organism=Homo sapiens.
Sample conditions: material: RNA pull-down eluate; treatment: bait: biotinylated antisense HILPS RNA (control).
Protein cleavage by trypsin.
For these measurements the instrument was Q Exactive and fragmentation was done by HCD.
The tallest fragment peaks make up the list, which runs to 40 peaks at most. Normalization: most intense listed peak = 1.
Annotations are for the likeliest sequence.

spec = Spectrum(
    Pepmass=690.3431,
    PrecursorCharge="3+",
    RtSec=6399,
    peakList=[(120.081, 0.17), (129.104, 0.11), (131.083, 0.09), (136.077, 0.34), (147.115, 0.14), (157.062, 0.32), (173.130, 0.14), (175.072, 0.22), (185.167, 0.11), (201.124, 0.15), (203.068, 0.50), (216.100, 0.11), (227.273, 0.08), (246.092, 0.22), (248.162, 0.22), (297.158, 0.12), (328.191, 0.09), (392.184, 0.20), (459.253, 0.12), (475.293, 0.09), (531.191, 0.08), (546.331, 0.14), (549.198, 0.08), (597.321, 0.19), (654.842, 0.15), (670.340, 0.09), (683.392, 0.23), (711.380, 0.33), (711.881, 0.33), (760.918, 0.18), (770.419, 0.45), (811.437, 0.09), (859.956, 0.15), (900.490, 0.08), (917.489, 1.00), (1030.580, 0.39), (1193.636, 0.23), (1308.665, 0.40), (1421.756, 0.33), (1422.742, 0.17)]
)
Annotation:
120.08  imm. F
129.10  y1-H2O
136.08  imm. Y
147.12  y1
173.13  int TV-CO
175.07  a2
201.12  int TV
203.07  b2
216.10  int NT
246.09  int MN
248.16  y2
328.19  int VLN[Deamidated]
392.18  int LN[Deamidated]Y
459.25  y8^2
475.29  y4
531.19  b5-H2O
546.33  y5
549.20  b5
597.32  y10^2
654.84  y11^2
683.39  y6
711.38  y12^2
711.88  y12^2 isotope
760.92  y13^2
770.42  y7
811.44  y14^2
859.96  y15-NH3^2
917.49  y8
1030.58  y9
1193.64  y10
1308.67  y11
1421.76  y12
First choice: SDMNTVLN[Deamidated]YIFSHAQVTK, probability 99%
Modifications: deamidation on N8; Elemental formula: C91H141N23O30S; Theoretical neutral mass: 2067.9935 Da; Explained intensity: 88%; Protein: Acetyl-CoA carboxylase 1 (ACACA, Q13085); Observed mass: 2068.007 Da; Order not fixed by the main ion series: S1-D2, M3-N4, Q15-V16